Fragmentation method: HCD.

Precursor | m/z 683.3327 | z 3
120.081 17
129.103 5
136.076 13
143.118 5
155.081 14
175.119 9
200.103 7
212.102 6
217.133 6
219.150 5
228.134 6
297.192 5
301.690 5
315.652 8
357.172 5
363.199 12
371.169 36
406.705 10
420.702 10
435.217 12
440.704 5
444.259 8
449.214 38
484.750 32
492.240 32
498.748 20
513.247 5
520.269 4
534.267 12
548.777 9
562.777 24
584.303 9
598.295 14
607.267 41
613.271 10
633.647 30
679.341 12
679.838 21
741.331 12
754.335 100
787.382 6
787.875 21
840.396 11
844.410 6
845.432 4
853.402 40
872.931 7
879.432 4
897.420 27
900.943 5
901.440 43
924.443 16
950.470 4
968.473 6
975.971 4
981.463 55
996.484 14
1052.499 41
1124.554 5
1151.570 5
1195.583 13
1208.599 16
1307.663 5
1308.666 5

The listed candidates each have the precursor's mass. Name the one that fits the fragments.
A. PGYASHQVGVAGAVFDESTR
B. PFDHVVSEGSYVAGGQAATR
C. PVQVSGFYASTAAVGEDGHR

A
Count the b and y ions that match: 28 for A, 2 for B and 6 for C.

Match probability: 0.99
Peak labels: 120.081 -> immonium F; 136.076 -> immonium Y; 155.081 -> b2; 175.119 -> y1; 200.103 -> internal-AGA; 228.134 -> internal-QV; 363.199 -> y3; 371.169 -> b7++; 420.702 -> b8++; 440.704 -> b9-NH3++; 449.214 -> b9++; 492.240 -> y4; 498.748 -> b10++; 534.267 -> b11++; 562.777 -> b12++; 598.295 -> b13++; 607.267 -> y5; 613.271 -> b6; 741.331 -> b7; 754.335 -> y6; 840.396 -> b8; 853.402 -> y7; 897.420 -> b9; 924.443 -> y8; 975.971 -> y19++; 981.463 -> y9; 996.484 -> b10; 1052.499 -> y10; 1124.554 -> b12; 1151.570 -> y11; 1195.583 -> b13; 1208.599 -> y12; 1307.663 -> y13; 1308.666 -> y13 M+1